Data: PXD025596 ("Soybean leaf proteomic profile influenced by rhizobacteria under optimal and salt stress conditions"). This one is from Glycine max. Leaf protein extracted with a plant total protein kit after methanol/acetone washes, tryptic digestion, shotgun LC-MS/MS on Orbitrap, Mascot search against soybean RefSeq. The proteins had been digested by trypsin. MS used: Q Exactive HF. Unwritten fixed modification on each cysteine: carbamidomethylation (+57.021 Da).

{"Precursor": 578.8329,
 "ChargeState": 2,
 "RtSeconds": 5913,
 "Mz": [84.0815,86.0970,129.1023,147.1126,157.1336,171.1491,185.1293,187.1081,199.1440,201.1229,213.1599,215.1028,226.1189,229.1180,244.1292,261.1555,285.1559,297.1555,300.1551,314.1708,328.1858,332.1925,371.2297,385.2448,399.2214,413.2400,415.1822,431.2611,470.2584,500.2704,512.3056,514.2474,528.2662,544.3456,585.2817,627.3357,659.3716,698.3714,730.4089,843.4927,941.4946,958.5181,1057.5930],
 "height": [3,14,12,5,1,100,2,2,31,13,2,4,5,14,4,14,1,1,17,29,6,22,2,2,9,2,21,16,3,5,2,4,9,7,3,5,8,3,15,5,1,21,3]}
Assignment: VVDLADIVANK
Est. probability: 99%
Modifications: none | Molecular formula: C51H89N13O17 | Calculated monoisotopic mass: 1155.6499 Da | Error: +1.1 ppm | Backbone bonds with an ion: 10 of 10 | Residues whose order the peaks leave open: none
Fragment ions: 171.15 = a2 | 199.14 = b2 | 314.17 = b3 | 332.19 = y3 | 958.52 = y9 | 415.18 = DLAD internal | 300.16 = DLA internal | 431.26 = y4 | 730.41 = y7 | 261.16 = y2 | 86.10 = imm. L/I | 229.12 = DL internal | 201.12 = DL-CO internal | 129.10 = y1-H2O | 399.22 = VDLA internal | 659.37 = y6 | 544.35 = y5 | 328.19 = VDL internal | 843.49 = y8 | 147.11 = y1 | 215.10 = VD internal | 244.13 = y2-NH3 | 1057.59 = y10 | 84.08 = imm. K-NH3 | 187.11 = VD-CO internal | 213.16 = IV internal | 413.24 = LADI internal | 185.13 = LA internal | 157.13 = LA-CO internal | 285.16 = VAN internal | 941.49 = y9-NH3